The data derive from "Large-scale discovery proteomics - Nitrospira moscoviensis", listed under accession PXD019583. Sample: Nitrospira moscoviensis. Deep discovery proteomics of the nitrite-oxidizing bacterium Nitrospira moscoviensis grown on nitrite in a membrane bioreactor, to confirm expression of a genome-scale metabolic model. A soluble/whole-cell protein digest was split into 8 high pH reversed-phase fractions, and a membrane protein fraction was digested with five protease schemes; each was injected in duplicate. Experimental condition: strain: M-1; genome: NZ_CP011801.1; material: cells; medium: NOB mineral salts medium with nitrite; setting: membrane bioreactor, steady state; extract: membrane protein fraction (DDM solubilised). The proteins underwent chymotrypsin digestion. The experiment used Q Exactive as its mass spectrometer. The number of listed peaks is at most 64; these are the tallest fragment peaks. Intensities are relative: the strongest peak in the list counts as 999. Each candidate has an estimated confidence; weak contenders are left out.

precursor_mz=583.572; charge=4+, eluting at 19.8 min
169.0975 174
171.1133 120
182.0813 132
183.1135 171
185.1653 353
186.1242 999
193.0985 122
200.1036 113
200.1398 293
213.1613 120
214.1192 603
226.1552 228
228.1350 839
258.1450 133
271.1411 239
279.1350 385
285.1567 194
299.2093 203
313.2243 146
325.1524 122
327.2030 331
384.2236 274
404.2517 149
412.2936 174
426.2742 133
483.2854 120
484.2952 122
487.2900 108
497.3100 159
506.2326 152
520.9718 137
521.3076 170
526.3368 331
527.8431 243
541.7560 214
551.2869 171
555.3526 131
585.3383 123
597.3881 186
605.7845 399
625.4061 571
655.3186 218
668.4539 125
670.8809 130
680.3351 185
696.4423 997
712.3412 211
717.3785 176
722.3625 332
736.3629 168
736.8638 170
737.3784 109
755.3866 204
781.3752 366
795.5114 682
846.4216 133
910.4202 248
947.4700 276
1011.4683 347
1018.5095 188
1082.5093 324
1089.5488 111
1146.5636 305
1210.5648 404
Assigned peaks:
171.1133: int(VA)
183.1135: b2-NH3
185.1653: int(IV-CO)
186.1242: int(NV-CO)
200.1036: int(GAA)
200.1398: b2
213.1613: int(IV)
214.1192: int(NV)
226.1552: b5-H2O²⁺
228.1350: int(IN)
258.1450: y2-H2O
271.1411: int(NVG)
285.1567: int(GGVA)
313.2243: b3
327.2030: int(VIN)
384.2236: int(INVG)
404.2517: y3
412.2936: b4
426.2742: int(VINV)
487.2900: y4-CH4SO
506.2326: y8²⁺
526.3368: b6
541.7560: y9²⁺
551.2869: y4
605.7845: y11²⁺
625.4061: b7
655.3186: y12²⁺
680.3351: y5
696.4423: b8
712.3412: y13²⁺
717.3785: y6-CH4SO
781.3752: y6
795.5114: b9
846.4216: y7-CH4SO
910.4202: y7
947.4700: y8-CH4SO
1011.4683: y8
1018.5095: y9-CH4SO
1082.5093: y9
1089.5488: y10-CH4SO
1146.5636: y11-CH4SO
1210.5648: y11
Candidate: AKIVGGVAVINVGAATETEM[+15.9949]KEK
Reliability: 99%
Modifications: oxidation on M20
Chemical formula: C100H175N27O34S
Theoretical neutral mass: 2330.2515 Da
Matched intensity: 77%
Cleavages seen: 17 of 22
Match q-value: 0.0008
Organism: Nitrospira moscoviensis
Measured neutral mass: 2330.259 Da
Termini: one end was not made by the enzyme